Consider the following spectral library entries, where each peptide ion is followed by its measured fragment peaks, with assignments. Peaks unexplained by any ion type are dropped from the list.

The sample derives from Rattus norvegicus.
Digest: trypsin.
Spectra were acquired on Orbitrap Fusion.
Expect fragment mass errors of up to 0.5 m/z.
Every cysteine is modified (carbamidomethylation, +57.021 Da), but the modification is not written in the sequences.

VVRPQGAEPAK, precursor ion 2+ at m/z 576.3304
<peaks>
129.10|0.45 (y1-H2O)
147.14|0.55 (y1)
171.13|0.14 (a2)
199.18|0.07 (b2)
200.07|0.13 (y2-H2O)
218.12|0.37 (y2)
297.12|0.06 (y3-H2O)
315.17|0.73 (y3)
327.20|0.05 (a3)
338.25|0.07 (b3-NH3)
355.21|0.42 (b3)
399.26|0.04 (y8++)
580.28|0.07 (b5)
637.36|0.12 (b6)
708.41|0.27 (b7)
709.41|0.11 (b7 isotope)
797.38|0.08 (y8)
837.52|1.00 (b8)
838.42|0.32 (b8 isotope)
1005.51|0.27 (b10)
1006.65|0.06 (b10 isotope)
</peaks>
Posterior probability: 99%

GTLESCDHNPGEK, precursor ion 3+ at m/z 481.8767
<peaks>
129.13|0.83 (y1-H2O)
131.06|0.77 (a2)
141.07|0.34 (b2-H2O)
147.08|0.37 (y1)
159.08|0.34 (b2)
258.14|0.24 (y2-H2O)
276.15|0.18 (y2)
333.12|0.26 (y3)
341.08|0.16 (y6++)
430.22|1.00 (y4)
431.25|0.16 (y4 isotope)
478.68|0.15 (y8++)
522.31|0.30 (y9++)
527.22|0.25 (y5-NH3)
544.28|0.48 (y5)
681.26|0.20 (y6)
682.27|0.12 (y6 isotope)
796.39|0.19 (y7)
1043.41|0.15 (y9)
</peaks>
Posterior probability: 99%